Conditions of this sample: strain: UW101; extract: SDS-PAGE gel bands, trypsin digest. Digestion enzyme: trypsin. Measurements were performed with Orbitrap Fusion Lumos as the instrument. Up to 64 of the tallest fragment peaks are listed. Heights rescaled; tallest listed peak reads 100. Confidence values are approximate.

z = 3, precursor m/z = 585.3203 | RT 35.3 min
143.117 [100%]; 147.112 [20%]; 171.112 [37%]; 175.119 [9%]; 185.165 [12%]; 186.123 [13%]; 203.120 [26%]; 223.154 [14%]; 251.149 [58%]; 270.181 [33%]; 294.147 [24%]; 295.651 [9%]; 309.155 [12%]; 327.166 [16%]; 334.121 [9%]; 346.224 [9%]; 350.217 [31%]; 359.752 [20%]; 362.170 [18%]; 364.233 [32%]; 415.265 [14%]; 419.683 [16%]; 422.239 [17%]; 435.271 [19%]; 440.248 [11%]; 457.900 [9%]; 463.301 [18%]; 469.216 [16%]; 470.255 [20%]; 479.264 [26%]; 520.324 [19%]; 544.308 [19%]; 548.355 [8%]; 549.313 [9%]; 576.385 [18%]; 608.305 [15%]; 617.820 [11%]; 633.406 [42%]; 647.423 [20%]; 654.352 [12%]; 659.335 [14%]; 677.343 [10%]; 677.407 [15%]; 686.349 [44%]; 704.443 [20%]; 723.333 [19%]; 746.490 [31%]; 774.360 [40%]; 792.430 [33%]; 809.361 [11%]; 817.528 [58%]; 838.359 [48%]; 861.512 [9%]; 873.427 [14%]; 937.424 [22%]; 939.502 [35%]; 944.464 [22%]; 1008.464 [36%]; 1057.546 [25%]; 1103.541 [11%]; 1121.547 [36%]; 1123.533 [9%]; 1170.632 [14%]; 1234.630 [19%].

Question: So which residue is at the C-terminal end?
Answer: The residue is lysine (K).

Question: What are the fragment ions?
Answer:
143.117 → a2
147.112 → y1
171.112 → b2
186.123 → int GK
223.154 → int LH-CO
251.149 → int LH
270.181 → b3
294.147 → y2
295.651 → y5-H2O++
350.217 → int VLH
362.170 → y6++
364.233 → int LHL
415.265 → y4-CH4SO
419.683 → y7++
422.239 → y3
463.301 → int IVLH
469.216 → y8++
479.264 → y4
520.324 → b5
544.308 → y5-CH4SO
608.305 → y5
617.820 → y11++
633.406 → b6
654.352 → y12-CH4SO++
659.335 → y6-CH4SO
677.343 → y12-H2O++
686.349 → y12++
723.333 → y6
746.490 → b7
774.360 → y7-CH4SO
792.430 → y14++
817.528 → b8
838.359 → y7
873.427 → y8-CH4SO
937.424 → y8
944.464 → y9-CH4SO
1008.464 → y9
1057.546 → y10-CH4SO
1103.541 → y10-H2O
1121.547 → y10
1170.632 → y11-CH4SO
1234.630 → y11

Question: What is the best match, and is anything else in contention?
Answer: GIVLHLLAVDDEGKM(ox)K (confident, 99%)
Probable second peptide in the scan: MVFDKNLFR [z=2] - y1 175.119, y3 435.271, y4 549.313, y5 677.407, y7 939.502